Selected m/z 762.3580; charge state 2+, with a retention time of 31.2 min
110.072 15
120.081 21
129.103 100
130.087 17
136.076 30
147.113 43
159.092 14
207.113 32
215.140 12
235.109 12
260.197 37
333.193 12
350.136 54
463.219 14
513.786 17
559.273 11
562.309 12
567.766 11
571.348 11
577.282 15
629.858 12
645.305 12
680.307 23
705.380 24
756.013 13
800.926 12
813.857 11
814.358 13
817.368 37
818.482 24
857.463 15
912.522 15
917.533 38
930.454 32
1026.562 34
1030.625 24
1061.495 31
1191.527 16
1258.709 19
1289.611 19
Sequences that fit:
* AYDLMLHSEMWK	firm
Modified residues: none
Chemical formula: C69H102N16O19S2
Theoretical neutral mass: 1522.6949 Da
Precursor mass error: +4.3 ppm
Matched intensity: 56%
Bond coverage: 8 of 11
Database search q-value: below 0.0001
Source protein: Radical SAM core domain-containing protein (MMP1350, Q6LXK0)
Order taken from the database: A1-Y2, S8-M10
Peak identities: 147.113: y1; 333.193: y2; 680.307: y5; 817.368: y6; 930.454: y7; 1061.495: y8; 1289.611: y10; 645.305: y10²⁺; 235.109: b2; 350.136: b3; 463.219: b4; 1191.527: b10; 129.103: y1-H2O; 130.087: y1-NH3; 207.113: a2; 110.072: imm H; 136.076: imm Y; 159.092: imm W
Probable second peptide in the scan: KVTLELGGNNPMIVLKDSDIK, 3+, precursor 762.10. Ions: 260.197: y2; 571.348: b5; 577.282: y5; 705.380: y6; 912.522: b9; 917.533: y8; 1026.562: b10; 1030.625: y9; 1258.709: y11

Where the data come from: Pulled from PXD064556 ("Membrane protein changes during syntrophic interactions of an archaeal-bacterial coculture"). The study's record names Nitratidesulfovibrio vulgaris str. Hildenborough and Methanococcus maripaludis S2. Experimental condition: treatment: monoculture; material: whole cells; medium: CCMA medium, anaerobic, 37 °C; time: stationary phase. Peptides were produced with trypsin as the protease. MS instrument: Orbitrap Exploris 480 | fragmentation: HCD.